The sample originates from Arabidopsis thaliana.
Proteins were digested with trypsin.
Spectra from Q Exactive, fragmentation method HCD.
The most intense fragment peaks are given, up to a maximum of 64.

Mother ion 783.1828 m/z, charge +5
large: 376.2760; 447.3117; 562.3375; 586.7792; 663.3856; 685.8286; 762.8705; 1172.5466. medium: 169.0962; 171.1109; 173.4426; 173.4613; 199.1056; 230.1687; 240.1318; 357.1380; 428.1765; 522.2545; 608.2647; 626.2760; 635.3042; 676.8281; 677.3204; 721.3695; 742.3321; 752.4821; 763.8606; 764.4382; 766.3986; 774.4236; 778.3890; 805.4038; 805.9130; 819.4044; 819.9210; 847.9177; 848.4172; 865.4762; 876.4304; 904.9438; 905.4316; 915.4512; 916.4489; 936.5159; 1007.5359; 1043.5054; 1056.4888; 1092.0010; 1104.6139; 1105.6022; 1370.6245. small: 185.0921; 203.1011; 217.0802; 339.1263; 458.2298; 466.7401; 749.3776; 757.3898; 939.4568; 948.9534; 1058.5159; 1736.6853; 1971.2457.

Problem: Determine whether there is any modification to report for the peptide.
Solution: Yes, the following: a TMT 6/10/11-plex tag on the N-terminus and a TMT 6/10/11-plex tag on K37.

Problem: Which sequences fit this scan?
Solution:
1. (+229.16)-AYGAEGHQEPTPGLGGGSTDAPTPSGDAPAATTTDAK(+229.16) | 0.99

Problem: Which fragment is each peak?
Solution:
internal AP	169.0962
internal GL	171.1109
internal PS	185.0921
internal PT	199.1056
internal TT	203.1011
internal TD	217.0802
intact tag	230.1687
internal APA	240.1318
internal PSGD	357.1380
y1	376.2760
internal PSGDA	428.1765
y2	447.3117
b7++	458.2298
b8++	522.2545
y3	562.3375
b9++	586.7792
b10++	635.3042
y4	663.3856
b11-H2O++	676.8281
b11-NH3++	677.3204
b11++	685.8286
b5	721.3695
y14-H2O++	757.3898
b13++	762.8705
y5	764.4382
y14++	766.3986
b6	778.3890
b14++	819.4044
b15++	847.9177
b15++ 13C	848.4172
y6	865.4762
b16++	876.4304
b17++	904.9438
b7	915.4512
y7	936.5159
b18-H2O++	939.4568
b8	1043.5054
b20++	1056.4888
b21++	1092.0010
y9	1104.6139
b9	1172.5466

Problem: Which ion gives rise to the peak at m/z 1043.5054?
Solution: m/z 1043.5054, ion b8, the first 8 residues (AYGAEGHQ), charge 1+.

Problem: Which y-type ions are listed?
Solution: y1, y2, y3, y4, y5, y6, y7, y9 and y14.

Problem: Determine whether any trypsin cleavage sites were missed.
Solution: The peptide contains none.

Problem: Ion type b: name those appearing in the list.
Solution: b5, b6, b7, b8, b9, b10, b11, b13, b14, b15, b16, b17, b20 and b21.